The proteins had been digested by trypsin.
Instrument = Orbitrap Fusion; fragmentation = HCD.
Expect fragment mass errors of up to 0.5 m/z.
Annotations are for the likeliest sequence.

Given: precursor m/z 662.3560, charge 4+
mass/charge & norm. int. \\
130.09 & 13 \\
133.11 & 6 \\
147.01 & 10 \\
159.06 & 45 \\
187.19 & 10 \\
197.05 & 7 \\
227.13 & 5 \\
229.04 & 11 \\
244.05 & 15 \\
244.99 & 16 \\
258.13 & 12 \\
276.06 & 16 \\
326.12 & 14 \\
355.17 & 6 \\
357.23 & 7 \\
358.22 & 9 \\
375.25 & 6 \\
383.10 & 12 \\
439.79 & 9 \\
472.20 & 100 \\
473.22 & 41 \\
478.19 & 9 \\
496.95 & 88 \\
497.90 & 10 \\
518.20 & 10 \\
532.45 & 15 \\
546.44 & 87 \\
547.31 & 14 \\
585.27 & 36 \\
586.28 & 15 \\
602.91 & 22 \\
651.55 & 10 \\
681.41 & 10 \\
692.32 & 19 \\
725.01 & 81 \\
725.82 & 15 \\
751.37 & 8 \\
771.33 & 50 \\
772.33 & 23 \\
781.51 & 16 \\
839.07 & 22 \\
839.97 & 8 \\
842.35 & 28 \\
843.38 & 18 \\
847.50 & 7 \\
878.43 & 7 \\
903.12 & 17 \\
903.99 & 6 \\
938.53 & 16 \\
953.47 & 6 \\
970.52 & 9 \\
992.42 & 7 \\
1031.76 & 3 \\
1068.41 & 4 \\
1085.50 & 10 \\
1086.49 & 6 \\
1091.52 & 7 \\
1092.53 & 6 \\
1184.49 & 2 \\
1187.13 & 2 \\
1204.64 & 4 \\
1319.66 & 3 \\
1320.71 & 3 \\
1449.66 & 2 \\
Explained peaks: 147.01 y1, 159.06 W immonium, 258.13 y2-H2O, 276.06 y2, 357.23 y3-H2O, 358.22 y3-NH3, 375.25 y3, 439.79 b7^2+, 472.20 y4, 473.22 y4 M+1, 478.19 b4, 496.95 b8^2+, 546.44 b9^2+, 585.27 y5, 586.28 y5 M+1, 602.91 b10^2+, 651.55 b11-H2O^2+, 692.32 b6, 725.01 b12^2+, 771.33 y6, 772.33 y6 M+1, 781.51 b13^2+, 839.07 b14^2+, 842.35 y7, 843.38 y7 M+1, 878.43 b7, 903.12 b15^2+, 938.53 b16^2+, 953.47 y8-NH3, 970.52 y8, 992.42 b8, 1031.76 b17^2+, 1068.41 y9-NH3, 1085.50 y9, 1086.49 y9 M+1, 1091.52 b9, 1204.64 b10, 1319.66 b11
Interpretation: RAIHTLWNVLDELDQAWLPVEK, 0.99
Mods: none | Chemical formula: C122H188N32O34 | Calculated mass: 2645.3966 Da | Intensity explained: 79% | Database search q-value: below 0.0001 | Observed mass: 2645.395 Da | Residues the ladder does not order: R1-H4, T5-L6